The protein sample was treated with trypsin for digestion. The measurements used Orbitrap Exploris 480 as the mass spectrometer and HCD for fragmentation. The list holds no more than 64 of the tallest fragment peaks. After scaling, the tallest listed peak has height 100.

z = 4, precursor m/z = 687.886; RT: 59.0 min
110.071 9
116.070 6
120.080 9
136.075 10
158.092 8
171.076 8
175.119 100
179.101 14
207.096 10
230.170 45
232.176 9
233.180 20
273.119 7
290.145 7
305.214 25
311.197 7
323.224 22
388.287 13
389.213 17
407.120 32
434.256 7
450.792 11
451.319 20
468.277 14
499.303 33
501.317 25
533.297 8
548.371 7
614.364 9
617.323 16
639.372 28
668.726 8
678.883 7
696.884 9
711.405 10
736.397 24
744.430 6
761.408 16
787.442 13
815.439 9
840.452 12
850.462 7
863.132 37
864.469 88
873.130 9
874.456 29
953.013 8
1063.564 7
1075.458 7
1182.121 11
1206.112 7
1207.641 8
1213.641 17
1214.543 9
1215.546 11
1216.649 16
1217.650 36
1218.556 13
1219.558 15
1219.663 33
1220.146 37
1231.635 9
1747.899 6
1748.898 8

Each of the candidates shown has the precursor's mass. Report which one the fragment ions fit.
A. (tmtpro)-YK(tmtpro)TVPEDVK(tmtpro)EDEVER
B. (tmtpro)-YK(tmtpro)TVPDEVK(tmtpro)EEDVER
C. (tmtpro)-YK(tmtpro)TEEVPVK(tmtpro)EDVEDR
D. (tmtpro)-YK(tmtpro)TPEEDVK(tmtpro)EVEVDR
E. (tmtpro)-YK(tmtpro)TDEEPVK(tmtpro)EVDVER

(D)

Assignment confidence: 99%
Annotated peaks:
y1 175.119
y2 290.145
y3 389.213
y5 617.323
y8^2 639.372
y9^2 696.884
y10^2 761.408
y12 1747.899
y12^2 874.456
b1 468.277
b2^2 450.792
b3^2 501.317
b5^2 614.364
b6^2 678.883
b7^2 736.397
b10^3 711.405
b11^3 744.430
b12^3 787.442
y1-NH3 158.092
y2-NH3 273.119
imm Y 136.075
whole tag 305.214
y12 iso1 1748.898